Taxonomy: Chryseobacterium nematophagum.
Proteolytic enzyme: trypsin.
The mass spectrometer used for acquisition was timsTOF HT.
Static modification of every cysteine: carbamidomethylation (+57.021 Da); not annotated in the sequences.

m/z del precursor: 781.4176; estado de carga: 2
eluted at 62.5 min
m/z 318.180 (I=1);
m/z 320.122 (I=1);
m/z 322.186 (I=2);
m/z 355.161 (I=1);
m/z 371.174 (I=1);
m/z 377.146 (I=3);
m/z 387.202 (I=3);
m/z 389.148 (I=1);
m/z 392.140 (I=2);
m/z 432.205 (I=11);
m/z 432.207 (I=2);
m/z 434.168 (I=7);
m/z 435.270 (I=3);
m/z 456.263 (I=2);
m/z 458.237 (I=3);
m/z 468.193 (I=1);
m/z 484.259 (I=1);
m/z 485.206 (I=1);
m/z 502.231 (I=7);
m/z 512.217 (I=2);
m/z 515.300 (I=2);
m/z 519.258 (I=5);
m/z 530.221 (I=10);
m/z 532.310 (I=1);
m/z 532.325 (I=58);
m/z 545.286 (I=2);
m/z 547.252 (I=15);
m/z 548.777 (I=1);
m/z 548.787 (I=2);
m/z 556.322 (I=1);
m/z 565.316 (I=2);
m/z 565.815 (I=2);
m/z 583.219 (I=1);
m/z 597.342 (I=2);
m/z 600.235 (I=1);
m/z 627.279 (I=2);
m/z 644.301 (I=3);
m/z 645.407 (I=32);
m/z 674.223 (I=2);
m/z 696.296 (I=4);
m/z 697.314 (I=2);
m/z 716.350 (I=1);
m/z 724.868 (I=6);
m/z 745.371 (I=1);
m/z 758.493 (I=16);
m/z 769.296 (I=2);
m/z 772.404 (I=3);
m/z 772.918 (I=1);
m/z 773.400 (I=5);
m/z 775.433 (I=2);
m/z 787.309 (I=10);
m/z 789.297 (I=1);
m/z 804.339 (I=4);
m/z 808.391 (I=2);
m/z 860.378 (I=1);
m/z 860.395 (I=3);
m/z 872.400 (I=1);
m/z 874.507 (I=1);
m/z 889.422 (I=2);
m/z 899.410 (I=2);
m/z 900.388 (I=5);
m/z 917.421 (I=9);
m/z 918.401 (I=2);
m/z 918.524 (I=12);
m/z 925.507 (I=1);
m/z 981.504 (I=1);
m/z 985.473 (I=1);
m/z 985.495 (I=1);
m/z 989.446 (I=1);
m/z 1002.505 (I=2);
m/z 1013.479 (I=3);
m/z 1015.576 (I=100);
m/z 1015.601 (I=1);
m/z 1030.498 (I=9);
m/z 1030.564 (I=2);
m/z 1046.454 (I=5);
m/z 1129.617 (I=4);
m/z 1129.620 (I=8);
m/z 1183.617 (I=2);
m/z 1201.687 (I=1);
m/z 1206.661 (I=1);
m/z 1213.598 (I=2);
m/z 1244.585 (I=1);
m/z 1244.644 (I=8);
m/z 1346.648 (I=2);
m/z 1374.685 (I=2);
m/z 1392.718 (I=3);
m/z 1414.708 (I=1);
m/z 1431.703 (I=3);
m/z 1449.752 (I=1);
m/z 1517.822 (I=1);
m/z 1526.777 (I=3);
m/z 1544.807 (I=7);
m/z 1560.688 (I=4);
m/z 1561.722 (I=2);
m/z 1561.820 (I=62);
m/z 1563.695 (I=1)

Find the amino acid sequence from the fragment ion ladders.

At charge 2+, a precursor m/z of 781.4176 gives a neutral mass of 1560.821 Da.

From the C-terminus, the y series, with water plus one proton (19.018) as its origin:
y2 322.186: +303.168 = possibly F + R
y3 435.270: +113.084 = L/I
y4 532.325: +97.055 = P
y5 645.407: +113.082 = L/I
y6 758.493: +113.086 = L/I
y7 918.524: +160.031 = C(+57.02)
y8 1015.576: +97.052 = P
y9 1129.617: +114.041 = N
y10 1244.644: +115.027 = D
Delta mass, final y ion to intact peptide (MH+): 317.18 = an unresolved gap

b series, N-terminal residue first, counted from a proton (1.007):
b ion 318.180: +317.173 = an unresolved gap
b ion 547.252: +229.072 = possibly D + N
b ion 644.301: +97.049 = P
b ion 804.339: +160.038 = C(+57.02)
b ion 917.421: +113.082 = L/I
b ion 1030.498: +113.077 = L/I

Reading, N- to C-terminus: <gap 317.173>DNPCLLPL<gap 303.168> (unresolved stretches are given as masses). I and L are not distinguished.

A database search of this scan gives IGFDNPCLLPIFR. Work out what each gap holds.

Gap 317.173 -> IGF (317.174)
Gap 303.168 -> FR (303.170)
Whole peptide: calculated 1560.812 Da, measured 1560.821.

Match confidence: 99%
Explained peaks: b3 318.180, internal GFD 320.122, y2 322.186, internal PCL 371.174, internal FDN 377.146, internal GFDN 434.168, y3 435.270, internal PCLL 484.259, y4-NH3 515.300, a5 519.258, b5-NH3 530.221, y4 532.325, b5 547.252, y9(2+) 565.316, b6-NH3 627.279, b6 644.301, y5 645.407, y12-NH3(2+) 716.350, y12(2+) 724.868, y6 758.493, p-H2O(2+) 772.404, b7-NH3 787.309, b7 804.339, a8 889.422, b8-H2O 899.410, b8-NH3 900.388, b8 917.421, y7 918.524, a9 1002.505, b9-NH3 1013.479, y8 1015.576, b9 1030.498, y9 1129.617, y10 1244.644, y11-NH3 1374.685, y12-NH3 1431.703, p 1561.820